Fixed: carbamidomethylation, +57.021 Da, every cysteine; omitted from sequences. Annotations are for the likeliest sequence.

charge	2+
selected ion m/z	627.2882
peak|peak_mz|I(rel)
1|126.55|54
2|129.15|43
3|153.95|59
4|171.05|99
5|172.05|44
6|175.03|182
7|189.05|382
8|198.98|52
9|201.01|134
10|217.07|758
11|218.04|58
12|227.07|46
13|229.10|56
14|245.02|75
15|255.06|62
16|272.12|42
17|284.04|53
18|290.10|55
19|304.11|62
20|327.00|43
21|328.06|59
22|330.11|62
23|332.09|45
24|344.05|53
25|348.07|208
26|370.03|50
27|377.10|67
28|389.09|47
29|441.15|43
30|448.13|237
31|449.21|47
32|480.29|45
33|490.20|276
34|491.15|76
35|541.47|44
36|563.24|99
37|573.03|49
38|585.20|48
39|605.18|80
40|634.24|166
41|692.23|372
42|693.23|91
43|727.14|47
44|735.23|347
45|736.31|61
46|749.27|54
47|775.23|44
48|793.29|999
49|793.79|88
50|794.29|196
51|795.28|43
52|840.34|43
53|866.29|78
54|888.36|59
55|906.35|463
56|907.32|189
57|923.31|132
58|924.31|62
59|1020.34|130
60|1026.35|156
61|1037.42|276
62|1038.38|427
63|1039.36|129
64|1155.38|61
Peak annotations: 175.03 (y(1)), 290.10 (y(2)), 377.10 (y(3)), 490.20 (y(4)), 605.18 (y(5)), 692.23 (y(6)), 793.29 (y(7)), 906.35 (y(8)), 1037.42 (y(9)), 217.07 (b(2)), 348.07 (b(3)), 272.12 (y(2)-H2O), 775.23 (y(7)-H2O), 888.36 (y(8)-H2O), 1020.34 (y(9)-NH3), 198.98 (b(2)-H2O), 330.11 (b(3)-H2O), 189.05 (a(2)), 491.15 (y(4) 13C), 693.23 (y(6) 13C), 907.32 (y(8) 13C)
Putative peptide: SEMLTSDISDR
Conf.: almost certain
Calculated monoisotopic mass: 1252.5605 Da
Species: Trichodesmium erythraeum

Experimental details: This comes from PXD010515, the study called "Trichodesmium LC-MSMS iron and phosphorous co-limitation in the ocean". Species: Trichodesmium erythraeum IMS101. The sample: strain: IMS101. Digestion was done with trypsin. Recorded on Orbitrap Fusion. Fragment m/z values are accurate only to about 0.5.